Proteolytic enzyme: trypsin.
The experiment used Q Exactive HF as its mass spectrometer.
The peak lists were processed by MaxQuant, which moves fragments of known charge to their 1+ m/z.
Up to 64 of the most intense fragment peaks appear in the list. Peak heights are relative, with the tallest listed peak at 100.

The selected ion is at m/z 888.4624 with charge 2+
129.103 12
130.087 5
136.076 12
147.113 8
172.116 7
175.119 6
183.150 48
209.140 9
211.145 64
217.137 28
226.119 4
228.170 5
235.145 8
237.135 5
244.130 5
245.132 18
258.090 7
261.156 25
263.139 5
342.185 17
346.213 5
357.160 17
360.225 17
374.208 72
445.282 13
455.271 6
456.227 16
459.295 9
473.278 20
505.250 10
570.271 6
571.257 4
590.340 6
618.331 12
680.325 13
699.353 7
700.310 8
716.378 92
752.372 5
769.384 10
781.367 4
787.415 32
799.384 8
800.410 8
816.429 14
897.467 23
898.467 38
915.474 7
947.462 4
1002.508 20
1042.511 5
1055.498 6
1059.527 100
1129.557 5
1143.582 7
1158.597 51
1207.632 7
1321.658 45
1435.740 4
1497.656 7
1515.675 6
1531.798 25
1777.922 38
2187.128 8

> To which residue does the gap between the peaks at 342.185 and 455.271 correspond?
Delta = 113.086; match: leucine or isoleucine (L/I) (residue mass 113.084).

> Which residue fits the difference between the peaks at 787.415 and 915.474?
The separation is 128.059, consistent with glutamine (Q) at residue mass 128.059.

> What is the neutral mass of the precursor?
Computed: 1774.910 Da. Method: (m/z − 1.00728) × 2.

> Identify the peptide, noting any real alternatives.
MLPLYVGSQAPC(+57.02)VVNK
Confidence: 99%
Other candidates: none close

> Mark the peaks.
y1-H2O 129.10, y1-NH3 130.09, immonium Y 136.08, y1 147.11, LP-CO internal 183.15, LP internal 211.15, a2 217.14, YV-CO internal 235.15, y2-NH3 244.13, b2 245.13, PC(+57.02) internal 258.09, y2 261.16, YV internal 263.14, b3 342.19, PC(+57.02)V internal 357.16, y3 360.23, PLY internal 374.21, b4 455.27, PC(+57.02)VV internal 456.23, y4 459.30, PLYV internal 473.28, PC(+57.02)VVN internal 570.27, a5 590.34, b5 618.33, y6-NH3 699.35, y6 716.38, y7 787.42, y8 915.47, y9 1002.51, y10-NH3 1042.51, y10 1059.53, y11 1158.60, y12 1321.66, y14 1531.80

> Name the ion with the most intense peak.
The peak at m/z 1059.527 is assigned to y10, which represents the last 10 residues (GSQAPCVVNK), charge 1+.

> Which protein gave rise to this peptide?
Rv2525c-like glycoside hydrolase-like domain-containing protein (SRIMR7_18870, A0ABY3Z380), residues 108 to 123.

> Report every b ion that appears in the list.
b2, b3, b4 and b5.

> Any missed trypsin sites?
No missed cleavages.